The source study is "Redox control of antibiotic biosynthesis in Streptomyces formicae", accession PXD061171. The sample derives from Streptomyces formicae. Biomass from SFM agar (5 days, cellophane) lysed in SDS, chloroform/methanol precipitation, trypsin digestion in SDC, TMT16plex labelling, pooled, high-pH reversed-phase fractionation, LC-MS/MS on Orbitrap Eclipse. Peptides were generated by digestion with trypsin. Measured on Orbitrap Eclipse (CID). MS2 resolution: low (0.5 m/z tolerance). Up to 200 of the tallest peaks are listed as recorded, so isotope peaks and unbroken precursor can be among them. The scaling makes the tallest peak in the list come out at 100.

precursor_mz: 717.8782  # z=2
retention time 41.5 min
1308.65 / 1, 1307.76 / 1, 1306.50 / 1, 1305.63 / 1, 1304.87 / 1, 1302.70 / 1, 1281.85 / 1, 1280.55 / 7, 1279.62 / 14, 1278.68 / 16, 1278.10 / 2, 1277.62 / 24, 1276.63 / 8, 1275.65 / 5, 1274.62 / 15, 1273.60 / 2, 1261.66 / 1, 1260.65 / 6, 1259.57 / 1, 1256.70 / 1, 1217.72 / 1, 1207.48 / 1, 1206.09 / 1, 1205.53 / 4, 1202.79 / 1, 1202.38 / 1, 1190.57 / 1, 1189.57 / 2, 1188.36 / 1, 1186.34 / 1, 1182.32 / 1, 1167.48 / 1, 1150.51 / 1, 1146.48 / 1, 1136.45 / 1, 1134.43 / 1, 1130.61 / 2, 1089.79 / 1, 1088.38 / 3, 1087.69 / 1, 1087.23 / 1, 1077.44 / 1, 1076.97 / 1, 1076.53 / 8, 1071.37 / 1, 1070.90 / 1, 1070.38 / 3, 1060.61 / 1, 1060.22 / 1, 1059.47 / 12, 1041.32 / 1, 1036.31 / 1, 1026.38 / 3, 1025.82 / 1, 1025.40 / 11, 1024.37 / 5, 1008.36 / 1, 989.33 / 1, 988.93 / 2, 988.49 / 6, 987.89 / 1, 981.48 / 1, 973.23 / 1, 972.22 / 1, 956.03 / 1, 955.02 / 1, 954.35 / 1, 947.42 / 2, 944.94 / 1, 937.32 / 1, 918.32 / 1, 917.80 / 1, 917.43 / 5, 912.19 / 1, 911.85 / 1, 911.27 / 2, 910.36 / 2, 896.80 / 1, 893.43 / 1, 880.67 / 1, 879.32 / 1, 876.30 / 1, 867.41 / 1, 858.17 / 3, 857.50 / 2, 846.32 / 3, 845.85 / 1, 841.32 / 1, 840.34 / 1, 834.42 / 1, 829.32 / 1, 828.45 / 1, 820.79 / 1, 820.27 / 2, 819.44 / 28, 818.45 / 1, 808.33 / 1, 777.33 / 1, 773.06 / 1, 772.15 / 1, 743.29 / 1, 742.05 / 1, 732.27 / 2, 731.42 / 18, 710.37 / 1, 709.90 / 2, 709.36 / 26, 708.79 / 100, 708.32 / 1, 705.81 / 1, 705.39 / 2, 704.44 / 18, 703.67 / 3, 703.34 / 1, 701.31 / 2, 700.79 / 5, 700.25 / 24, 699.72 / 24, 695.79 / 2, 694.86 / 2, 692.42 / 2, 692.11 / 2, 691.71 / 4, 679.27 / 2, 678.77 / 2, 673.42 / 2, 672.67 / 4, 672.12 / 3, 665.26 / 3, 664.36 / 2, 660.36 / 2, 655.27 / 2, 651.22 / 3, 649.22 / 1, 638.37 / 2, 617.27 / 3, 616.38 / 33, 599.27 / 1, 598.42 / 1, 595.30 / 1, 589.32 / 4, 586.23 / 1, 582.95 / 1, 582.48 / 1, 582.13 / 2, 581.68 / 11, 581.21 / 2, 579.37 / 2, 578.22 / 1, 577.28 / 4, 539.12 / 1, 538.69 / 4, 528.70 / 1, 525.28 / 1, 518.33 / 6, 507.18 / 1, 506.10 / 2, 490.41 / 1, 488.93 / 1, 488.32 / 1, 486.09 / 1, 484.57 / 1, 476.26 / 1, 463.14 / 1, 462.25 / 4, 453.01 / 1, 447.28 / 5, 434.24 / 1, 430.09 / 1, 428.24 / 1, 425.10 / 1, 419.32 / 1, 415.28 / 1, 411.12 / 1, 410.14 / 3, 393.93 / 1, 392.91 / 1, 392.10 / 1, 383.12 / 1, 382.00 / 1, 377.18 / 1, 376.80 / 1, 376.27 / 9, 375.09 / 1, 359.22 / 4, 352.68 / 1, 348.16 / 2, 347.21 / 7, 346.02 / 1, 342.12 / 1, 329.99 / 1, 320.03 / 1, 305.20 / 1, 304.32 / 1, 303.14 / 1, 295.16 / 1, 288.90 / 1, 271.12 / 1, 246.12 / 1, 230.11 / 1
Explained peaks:
y3 359.22
y5 616.38
y6 731.42
y7 846.32
y8 917.43
y9 988.49
b1 376.27
b2 447.28
b3 518.33
b4 589.32
b5 704.44
b6 819.44
b8 1076.53
b9 1189.57
b10 1260.65
y10 or b8-NH3 1059.47
parent-H2O^2+ 708.79
y5 13C 617.27
b5 13C 705.39
y6 13C 732.27
b6 13C 820.27
b9 13C 1190.57
b10 13C 1261.66
Candidate: [TMTpro]-AAAADDQEIAR
Confidence: almost certain
Mods: a TMTpro tag on the N-terminus; Formula: C53[13C]7H100N16[15N]2O22; Calculated monoisotopic mass: 1433.7435 Da; Matched intensity: 42%; Bond coverage: 9 of 10; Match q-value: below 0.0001; Protein: Probable helicase HelY (KY5_1432c, A0A291Q3V7); Position in protein: 683-693; Organism: Streptomyces formicae; Measured neutral mass: 1433.742 Da